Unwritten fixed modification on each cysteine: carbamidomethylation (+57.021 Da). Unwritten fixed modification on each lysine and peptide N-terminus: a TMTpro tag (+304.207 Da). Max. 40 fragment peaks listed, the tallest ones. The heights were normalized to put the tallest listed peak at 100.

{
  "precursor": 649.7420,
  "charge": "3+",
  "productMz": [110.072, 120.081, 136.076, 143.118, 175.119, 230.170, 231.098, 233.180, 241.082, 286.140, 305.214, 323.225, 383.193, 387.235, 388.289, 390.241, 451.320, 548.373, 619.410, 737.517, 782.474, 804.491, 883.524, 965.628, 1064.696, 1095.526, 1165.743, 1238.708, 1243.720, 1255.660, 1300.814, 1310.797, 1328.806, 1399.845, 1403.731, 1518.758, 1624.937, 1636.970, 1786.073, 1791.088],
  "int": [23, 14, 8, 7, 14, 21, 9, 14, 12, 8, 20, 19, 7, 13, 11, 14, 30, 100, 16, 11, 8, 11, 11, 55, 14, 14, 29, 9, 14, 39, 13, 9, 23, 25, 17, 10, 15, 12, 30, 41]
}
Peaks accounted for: 451.320 (y1) | 548.373 (y2) | 619.410 (y3) | 782.474 (y4) | 883.524 (y5) | 737.517 (b1) | 965.628 (b3) | 1064.696 (b4) | 1165.743 (b5) | 1328.806 (b6) | 1399.845 (b7) | 1310.797 (b6-H2O) | 1300.814 (a6) | 136.076 (Y immonium) | 305.214 (cleaved tag)
Assignment: KLDVTYAPK [99%]
Calculated monoisotopic mass: 1946.2022 Da; Precursor mass error: +1.0 ppm; Cleavages seen: 7 of 8; Protein match: B-cell receptor CD22 (LOC112542807, A0A9F5J3T1); Residues: 658-666; Measured neutral mass: 1946.204 Da; Order taken from the database: L2-D3

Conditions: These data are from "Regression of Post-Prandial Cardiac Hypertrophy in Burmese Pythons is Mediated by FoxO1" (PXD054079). The origin of the sample is Python bivittatus. Recorded for this sample: material: heart ventricle tissue; mixed: pooled feeding timepoints (TMT multiplex). Proteolytic enzyme: trypsin. For these measurements the instrument was Q Exactive HF-X. Fragment m/z values are singly charged equivalents where a charge could be assigned, and as recorded otherwise.